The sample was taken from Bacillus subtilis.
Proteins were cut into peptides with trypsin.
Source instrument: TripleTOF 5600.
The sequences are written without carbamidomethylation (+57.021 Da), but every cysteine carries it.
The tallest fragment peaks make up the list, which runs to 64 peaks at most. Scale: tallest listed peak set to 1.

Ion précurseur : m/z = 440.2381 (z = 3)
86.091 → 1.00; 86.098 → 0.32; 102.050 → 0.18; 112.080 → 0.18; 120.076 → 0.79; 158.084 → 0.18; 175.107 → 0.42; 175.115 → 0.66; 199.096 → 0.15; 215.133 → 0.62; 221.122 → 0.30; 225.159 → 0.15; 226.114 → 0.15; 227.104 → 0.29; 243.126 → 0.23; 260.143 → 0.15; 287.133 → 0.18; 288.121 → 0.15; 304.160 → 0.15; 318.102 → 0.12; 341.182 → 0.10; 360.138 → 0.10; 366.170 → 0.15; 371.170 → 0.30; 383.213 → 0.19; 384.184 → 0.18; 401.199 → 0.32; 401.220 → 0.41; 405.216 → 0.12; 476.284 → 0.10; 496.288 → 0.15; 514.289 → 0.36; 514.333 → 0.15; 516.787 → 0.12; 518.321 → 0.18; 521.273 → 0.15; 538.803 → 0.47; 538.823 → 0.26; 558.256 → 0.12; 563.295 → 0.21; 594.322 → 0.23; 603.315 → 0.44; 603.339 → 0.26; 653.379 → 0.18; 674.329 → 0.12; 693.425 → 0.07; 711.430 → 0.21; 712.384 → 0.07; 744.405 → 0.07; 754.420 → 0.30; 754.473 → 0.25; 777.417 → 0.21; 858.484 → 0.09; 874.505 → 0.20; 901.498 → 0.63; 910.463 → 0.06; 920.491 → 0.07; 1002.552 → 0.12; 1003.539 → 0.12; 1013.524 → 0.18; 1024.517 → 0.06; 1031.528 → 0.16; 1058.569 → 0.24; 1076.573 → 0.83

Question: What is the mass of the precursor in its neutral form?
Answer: Using (m/z − 1.00728) × 3, the mass is 1317.692 Da.

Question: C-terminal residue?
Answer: Residue: arginine (R).

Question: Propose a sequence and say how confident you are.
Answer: LEGTFTRLPER
Confidence in the match: 99%

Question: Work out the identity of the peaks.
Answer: 175.12 -> y1, 304.16 -> y2, 401.22 -> y3, 514.29 -> y4, 1076.57 -> y9, 538.80 -> y9++, 603.32 -> y10++, 401.20 -> b4, 287.13 -> y2-NH3, 384.18 -> y3-NH3, 496.29 -> y4-H2O, 653.38 -> y5-NH3, 754.42 -> y6-NH3, 901.50 -> y7-NH3, 1002.55 -> y8-NH3, 1058.57 -> y9-H2O, 594.32 -> y10-H2O++, 86.10 -> imm(L/I)

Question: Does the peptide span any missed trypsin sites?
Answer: 1 skipped, after R7.